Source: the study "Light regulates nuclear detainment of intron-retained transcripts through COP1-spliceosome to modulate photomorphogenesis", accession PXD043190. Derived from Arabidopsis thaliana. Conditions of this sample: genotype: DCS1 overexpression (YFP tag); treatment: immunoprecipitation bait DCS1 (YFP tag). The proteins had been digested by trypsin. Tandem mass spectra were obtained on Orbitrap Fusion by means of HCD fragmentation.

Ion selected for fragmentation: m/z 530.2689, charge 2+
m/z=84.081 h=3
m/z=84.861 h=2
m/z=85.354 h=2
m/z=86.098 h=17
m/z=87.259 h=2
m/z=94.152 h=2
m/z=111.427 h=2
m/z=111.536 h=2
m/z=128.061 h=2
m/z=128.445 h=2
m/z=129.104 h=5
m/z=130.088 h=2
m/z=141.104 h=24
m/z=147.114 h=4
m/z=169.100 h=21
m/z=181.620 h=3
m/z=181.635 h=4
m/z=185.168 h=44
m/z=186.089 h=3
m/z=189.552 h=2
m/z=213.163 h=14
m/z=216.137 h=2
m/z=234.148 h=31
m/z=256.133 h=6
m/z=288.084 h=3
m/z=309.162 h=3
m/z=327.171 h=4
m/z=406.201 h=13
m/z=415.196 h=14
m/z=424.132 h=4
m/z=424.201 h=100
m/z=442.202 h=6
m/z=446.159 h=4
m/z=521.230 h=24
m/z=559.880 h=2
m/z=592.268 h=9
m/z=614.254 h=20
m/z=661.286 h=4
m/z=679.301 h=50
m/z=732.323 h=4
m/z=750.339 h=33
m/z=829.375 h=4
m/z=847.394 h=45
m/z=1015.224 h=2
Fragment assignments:
- y1, 147.114
- y2, 234.148
- y4, 406.201
- y5, 521.230
- y6, 592.268
- y7, 679.301
- y8, 750.339
- y9, 847.394
- y9^2+, 424.201
- b2, 213.163
- y1-H2O, 129.104
- y1-NH3, 130.088
- y2-H2O, 216.137
- y7-H2O, 661.286
- y8-H2O, 732.323
- y9-H2O, 829.375
- y9-H2O^2+, 415.196
- a2, 185.168
- internal PA-CO, 141.104
- internal PA, 169.100
- internal PAS, 256.133
- internal PASA, 327.171
- internal PASAN(+0.98), 442.202
- imm. K-NH3, 84.081
- imm. L/I, 86.098
Candidate: LVPASAN(+0.98)GDSK (0.99)
Mods: deamidation on N7 | Precursor error: -1.1 ppm | Matched intensity: 88% | Cleavages seen: 8 of 10 | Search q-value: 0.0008 | Precursor neutral mass: 1058.523 Da | Order not shown by the fragments: L1-V2, G8-D9